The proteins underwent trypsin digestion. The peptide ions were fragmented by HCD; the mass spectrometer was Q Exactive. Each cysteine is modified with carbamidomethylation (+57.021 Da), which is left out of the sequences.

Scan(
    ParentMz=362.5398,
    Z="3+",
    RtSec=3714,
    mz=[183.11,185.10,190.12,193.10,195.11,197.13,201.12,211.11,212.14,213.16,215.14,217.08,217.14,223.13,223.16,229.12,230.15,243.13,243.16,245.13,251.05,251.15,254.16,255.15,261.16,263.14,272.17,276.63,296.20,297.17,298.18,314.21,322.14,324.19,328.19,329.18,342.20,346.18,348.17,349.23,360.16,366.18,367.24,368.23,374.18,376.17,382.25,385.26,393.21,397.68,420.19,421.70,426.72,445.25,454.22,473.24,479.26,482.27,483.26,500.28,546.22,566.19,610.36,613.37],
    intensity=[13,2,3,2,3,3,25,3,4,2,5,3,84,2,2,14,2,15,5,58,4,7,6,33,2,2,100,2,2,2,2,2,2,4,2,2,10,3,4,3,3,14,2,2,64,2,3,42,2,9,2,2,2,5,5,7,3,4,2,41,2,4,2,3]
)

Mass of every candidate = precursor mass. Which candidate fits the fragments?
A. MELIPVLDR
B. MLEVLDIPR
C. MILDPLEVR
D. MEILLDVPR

Pick B, MLEVLDIPR.

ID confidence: very strong
Interpreted peaks:
272.17 → y2
385.26 → y3
500.28 → y4
613.37 → y5
245.13 → b2
374.18 → b3
473.24 → b4
254.16 → y2-H2O
255.15 → y2-NH3
367.24 → y3-H2O
368.23 → y3-NH3
482.27 → y4-H2O
483.26 → y4-NH3
217.14 → a2
346.18 → a3
445.25 → a4
201.12 → internal EV-CO
211.11 → internal EV-H2O
213.16 → internal VL
215.14 → internal LE-CO
229.12 → internal EV
243.13 → internal LE
324.19 → internal LEV-H2O
328.19 → internal VLD
342.20 → internal LEV